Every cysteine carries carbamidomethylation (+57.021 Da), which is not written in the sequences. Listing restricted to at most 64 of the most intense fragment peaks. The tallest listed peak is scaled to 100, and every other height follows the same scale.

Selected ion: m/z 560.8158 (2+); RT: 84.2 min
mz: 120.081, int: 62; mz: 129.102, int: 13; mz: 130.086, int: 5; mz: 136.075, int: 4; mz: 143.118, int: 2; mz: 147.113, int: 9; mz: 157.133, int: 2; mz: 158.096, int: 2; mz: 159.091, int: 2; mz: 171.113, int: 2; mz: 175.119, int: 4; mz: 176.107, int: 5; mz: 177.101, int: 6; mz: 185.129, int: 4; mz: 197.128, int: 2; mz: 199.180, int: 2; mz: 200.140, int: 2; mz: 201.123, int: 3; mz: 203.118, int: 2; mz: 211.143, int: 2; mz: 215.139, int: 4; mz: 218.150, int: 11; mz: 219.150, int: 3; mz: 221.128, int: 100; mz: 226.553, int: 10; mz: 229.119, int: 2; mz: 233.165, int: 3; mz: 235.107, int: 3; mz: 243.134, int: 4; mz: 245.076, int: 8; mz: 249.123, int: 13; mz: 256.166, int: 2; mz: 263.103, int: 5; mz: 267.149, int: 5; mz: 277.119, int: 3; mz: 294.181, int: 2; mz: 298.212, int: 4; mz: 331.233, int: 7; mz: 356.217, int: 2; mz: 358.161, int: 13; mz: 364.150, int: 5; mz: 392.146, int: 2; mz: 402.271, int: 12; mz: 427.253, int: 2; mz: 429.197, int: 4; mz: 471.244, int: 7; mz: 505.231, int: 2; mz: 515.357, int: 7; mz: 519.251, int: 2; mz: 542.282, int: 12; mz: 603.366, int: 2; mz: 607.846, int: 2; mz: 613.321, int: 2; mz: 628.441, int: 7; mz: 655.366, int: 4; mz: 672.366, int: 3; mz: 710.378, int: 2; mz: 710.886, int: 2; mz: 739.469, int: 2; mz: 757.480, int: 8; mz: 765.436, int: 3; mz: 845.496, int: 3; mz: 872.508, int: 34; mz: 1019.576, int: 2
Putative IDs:
* TFDELIALAK [0.99]
Calculated monoisotopic mass: 1119.6176 Da; Precursor error: -0.5 ppm; Bonds covered: 9 of 9; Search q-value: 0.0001; Residues the ladder does not order: none
Fragment annotation: 120.081: imm(F); 129.102: y(1)-H2O+; 130.086: y(1)-NH3+; 147.113: y(1)+; 157.133: int IA-CO; 185.129: int IA; 200.140: y(2)-H2O+; 201.123: y(2)-NH3+; 215.139: int EL-CO; 218.150: y(2)+; 221.128: a(2)+; 235.107: int FD-CO; 243.134: int EL; 245.076: int DE; 249.123: b(2)+; 256.166: int ALA; 263.103: int FD; 298.212: int LIA; 331.233: y(3)+; 356.217: int ELI; 358.161: int DEL; 364.150: b(3)+; 392.146: int FDE; 402.271: y(4)+; 427.253: int ELIA; 471.244: int DELI; 505.231: int FDEL; 515.357: y(5)+; 628.441: y(6)+; 739.469: y(7)-H2O+; 757.480: y(7)+; 872.508: y(8)+; 1019.576: y(9)+

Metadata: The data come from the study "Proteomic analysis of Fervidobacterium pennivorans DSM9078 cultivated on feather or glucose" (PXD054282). Sample from Fervidobacterium pennivorans DSM 9078. The sample: strain: DSM 9078; genome: CP003260. Digested with trypsin. Measurements were performed with Orbitrap Exploris 480 as the instrument.